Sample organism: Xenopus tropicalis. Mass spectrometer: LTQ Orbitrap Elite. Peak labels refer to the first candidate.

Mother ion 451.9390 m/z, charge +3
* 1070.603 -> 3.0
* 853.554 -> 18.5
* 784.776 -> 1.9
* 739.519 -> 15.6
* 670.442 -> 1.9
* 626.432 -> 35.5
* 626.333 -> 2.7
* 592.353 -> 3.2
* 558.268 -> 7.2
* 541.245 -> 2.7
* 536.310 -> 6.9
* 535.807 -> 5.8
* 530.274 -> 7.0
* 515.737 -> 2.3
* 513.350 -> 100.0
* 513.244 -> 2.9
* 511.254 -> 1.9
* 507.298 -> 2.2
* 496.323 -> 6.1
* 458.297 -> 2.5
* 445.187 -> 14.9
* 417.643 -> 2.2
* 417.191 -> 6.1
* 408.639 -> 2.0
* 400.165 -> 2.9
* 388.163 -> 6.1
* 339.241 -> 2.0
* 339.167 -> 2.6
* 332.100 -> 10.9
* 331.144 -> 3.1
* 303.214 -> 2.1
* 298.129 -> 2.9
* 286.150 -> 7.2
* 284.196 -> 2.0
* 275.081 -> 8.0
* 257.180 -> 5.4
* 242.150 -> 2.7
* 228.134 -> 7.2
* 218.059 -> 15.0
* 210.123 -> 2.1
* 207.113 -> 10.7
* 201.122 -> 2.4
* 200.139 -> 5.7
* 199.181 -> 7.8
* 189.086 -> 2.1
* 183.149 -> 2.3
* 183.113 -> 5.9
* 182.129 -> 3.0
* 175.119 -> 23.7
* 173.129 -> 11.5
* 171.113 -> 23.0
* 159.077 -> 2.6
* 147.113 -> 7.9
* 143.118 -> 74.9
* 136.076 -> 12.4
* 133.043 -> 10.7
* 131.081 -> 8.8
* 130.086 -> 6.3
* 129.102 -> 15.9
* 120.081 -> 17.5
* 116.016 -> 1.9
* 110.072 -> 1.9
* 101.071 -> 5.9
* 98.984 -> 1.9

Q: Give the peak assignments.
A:
* 133.043 = immonium C(cam)
* 143.118 = a2
* 171.113 = b2
* 175.119 = y1
* 200.139 = y3-NH3++
* 218.059 = int GC(+57.02)
* 228.134 = int NI
* 257.180 = y4++
* 275.081 = int C(+57.02)N
* 284.196 = b3
* 303.214 = y2
* 331.144 = int LGC(+57.02)
* 332.100 = int GC(+57.02)N
* 339.241 = int PLK
* 388.163 = int C(+57.02)NI
* 445.187 = int LGC(+57.02)N
* 496.323 = y4-NH3
* 507.298 = y8++
* 513.350 = y4
* 535.807 = y9++
* 536.310 = y9++ iso1
* 592.353 = y10++
* 626.432 = y5
* 739.519 = y6
* 853.554 = y7
* 1070.603 = y9

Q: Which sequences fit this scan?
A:
* GLLGC(+57.02)NIIPLKR: confident

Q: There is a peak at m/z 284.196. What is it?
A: What appears at m/z 284.196 is b3, namely the first 3 residues (GLL), charge 1+.